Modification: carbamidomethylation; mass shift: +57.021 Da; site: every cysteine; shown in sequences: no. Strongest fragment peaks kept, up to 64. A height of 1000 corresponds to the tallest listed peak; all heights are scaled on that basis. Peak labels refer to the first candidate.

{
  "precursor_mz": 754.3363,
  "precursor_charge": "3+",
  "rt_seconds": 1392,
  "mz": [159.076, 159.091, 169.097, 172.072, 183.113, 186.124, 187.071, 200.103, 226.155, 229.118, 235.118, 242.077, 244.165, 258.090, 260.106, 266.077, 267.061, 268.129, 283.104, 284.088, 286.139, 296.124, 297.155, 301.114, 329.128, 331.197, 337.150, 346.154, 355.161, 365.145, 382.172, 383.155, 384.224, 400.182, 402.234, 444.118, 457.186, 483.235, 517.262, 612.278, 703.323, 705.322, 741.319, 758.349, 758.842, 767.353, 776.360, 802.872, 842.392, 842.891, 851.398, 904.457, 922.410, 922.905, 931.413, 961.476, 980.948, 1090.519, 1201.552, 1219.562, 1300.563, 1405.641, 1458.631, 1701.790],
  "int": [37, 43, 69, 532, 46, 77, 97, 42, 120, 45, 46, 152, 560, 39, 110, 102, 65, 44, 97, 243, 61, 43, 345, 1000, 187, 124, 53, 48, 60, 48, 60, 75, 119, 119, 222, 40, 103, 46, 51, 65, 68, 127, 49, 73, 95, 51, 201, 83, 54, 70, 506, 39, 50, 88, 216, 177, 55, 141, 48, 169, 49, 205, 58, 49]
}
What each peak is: y2 = 244.165, y3 = 331.197, y4 = 402.234, y5 = 517.262, y7 = 705.322, y8 = 776.360, y9 = 904.457, y10 = 961.476, y11 = 1090.519, y12 = 1219.562, y13 = 1405.641, y13^2 = 703.323, y14^2 = 767.353, y15^2 = 802.872, y16 = 1701.790, y16^2 = 851.398, y17^2 = 931.413, y18^2 = 980.948, b2 = 172.072, b3 = 301.114, b4 = 400.182, y2-H2O = 226.155, y4-H2O = 384.224, y8-H2O = 758.349, y12-H2O = 1201.552, y14-NH3^2 = 758.842, y16-H2O^2 = 842.392, y16-NH3^2 = 842.891, y17-H2O^2 = 922.410, y17-NH3^2 = 922.905, b3-H2O = 283.104, b3-NH3 = 284.088, b4-H2O = 382.172, b4-NH3 = 383.155, int. AS = 159.076, int. PA = 169.097, int. GK = 186.124, int. GE = 187.071, int. AQ = 200.103, int. EV = 229.118, int. CP = 258.090, int. VC = 260.106, int. GEV-H2O = 268.129, int. GEV = 286.139, int. PAQ = 297.155, int. CPA = 329.128, int. CPAQ = 457.186, int. PAQW = 483.235, int. PAQWE = 612.278, int. PAQWEE = 741.319, imm(W) = 159.091
Putative peptide: NGEVCPAQWEEGKAGMDASPK
Match confidence: confident, 99%
Calculated monoisotopic mass: 2259.9889 Da; Species: Aliivibrio salmonicida; Neutral mass: 2259.987 Da; Order taken from the database: N1-G2, G15-M16, P20-K21

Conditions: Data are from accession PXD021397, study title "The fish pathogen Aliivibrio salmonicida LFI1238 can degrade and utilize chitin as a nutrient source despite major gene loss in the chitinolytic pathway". Sample source (organism): Aliivibrio salmonicida LFI1238. Experimental condition: strain: LFI1238; medium: minimal medium with 1% beta-chitin as sole carbon source; time: mid-exponential phase. Proteins were digested with trypsin. The instrument was Q Exactive, and the fragmentation method was HCD.